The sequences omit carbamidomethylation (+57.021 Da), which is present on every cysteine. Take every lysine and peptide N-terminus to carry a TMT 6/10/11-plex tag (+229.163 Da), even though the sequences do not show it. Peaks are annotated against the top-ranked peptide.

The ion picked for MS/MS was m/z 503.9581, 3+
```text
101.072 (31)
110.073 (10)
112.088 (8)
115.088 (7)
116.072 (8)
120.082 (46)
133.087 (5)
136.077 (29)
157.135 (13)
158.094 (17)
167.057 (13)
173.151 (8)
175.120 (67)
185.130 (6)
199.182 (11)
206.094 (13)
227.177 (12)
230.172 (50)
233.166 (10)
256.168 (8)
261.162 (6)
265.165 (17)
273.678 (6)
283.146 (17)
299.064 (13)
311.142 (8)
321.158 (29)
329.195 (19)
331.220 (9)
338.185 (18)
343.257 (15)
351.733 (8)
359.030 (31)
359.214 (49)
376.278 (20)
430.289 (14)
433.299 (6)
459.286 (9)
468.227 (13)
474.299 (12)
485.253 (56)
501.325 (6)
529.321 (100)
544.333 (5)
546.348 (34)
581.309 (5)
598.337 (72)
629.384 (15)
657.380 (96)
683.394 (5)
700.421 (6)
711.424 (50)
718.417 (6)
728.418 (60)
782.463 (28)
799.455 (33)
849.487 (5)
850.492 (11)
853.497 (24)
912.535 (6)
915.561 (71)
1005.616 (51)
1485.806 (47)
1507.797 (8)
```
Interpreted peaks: imm. Q 101.072; imm. R-NH3 112.088; imm. F 120.082; imm. Y 136.077; AL-CO internal 157.135; y1-NH3 158.094; y1 175.120; AL internal 185.130; LL-CO internal 199.182; LL internal 227.177; intact tag 230.172; LF-CO internal 233.166; AAL internal 256.168; LF internal 261.162; FY-CO internal 283.146; FY internal 311.142; y2-NH3 321.158; a1 331.220; y2 338.185; b1 359.214; a2 430.289; y3-NH3 468.227; y3 485.253; a3 501.325; b3 529.321; y4-NH3 581.309; y4 598.337; a4 629.384; b4 657.380; a5 700.421; y5 711.424; b5 728.418; y6 782.463; b6 799.455; y7 853.497; b7 912.535
Top hit: EVAQAALLFYR
Assignment confidence: 99%
Mods: only the fixed ones
Calculated monoisotopic mass: 1508.8554 Da
Cleavages seen: 9 of 10
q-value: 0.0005
Protein: Glutamate--tRNA ligase (gltX, Q0K926)
Position in protein: 361-371
Taxon: Cupriavidus necator
Neutral mass: 1508.852 Da

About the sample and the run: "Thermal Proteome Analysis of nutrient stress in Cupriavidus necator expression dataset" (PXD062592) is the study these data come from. Species: Cupriavidus necator H16. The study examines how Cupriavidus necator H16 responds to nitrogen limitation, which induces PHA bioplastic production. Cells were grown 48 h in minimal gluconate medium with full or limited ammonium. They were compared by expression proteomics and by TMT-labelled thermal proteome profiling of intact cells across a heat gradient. Conditions of this sample: strain: H16; material: cells. The proteins had been digested by trypsin. Instrument used: Q Exactive. Processing: isotope clusters collapsed and converted to charge 1; other peaks left as measured.